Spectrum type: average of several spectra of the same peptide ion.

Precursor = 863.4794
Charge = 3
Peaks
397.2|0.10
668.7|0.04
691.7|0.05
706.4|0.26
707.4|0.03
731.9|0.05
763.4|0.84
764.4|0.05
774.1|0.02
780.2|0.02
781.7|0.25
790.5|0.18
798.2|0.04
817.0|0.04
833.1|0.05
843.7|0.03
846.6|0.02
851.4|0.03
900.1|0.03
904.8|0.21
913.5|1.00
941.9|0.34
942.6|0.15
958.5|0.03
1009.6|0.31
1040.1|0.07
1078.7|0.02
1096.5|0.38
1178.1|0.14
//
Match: QFQAHQLSLAVLGSVFVGPVIYSK (0.90)
Mods: none | Chemical formula: C122H190N30O32 | Matched intensity: 88% | Backbone bonds with an ion: 6 of 23 | Taxon: Schizosaccharomyces pombe
Peak assignments: 397.2 = y3 | 706.4 = y6 | 763.4 = y7 | 1009.6 = y9 | 790.5 = b15++ | 913.5 = b17++ | 941.9 = b18++ | 1040.1 = b20++ | 1096.5 = b21++ | 1178.1 = b22++ | 731.9 = b14-H2O++ | 781.7 = b15-H2O++ | 904.8 = b17-H2O++ | 707.4 = y6 isotope | 764.4 = y7 isotope

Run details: Biological source: Schizosaccharomyces pombe. The fragmentation method was CID. Fragments were measured at unit resolution, so match them within 0.5 m/z.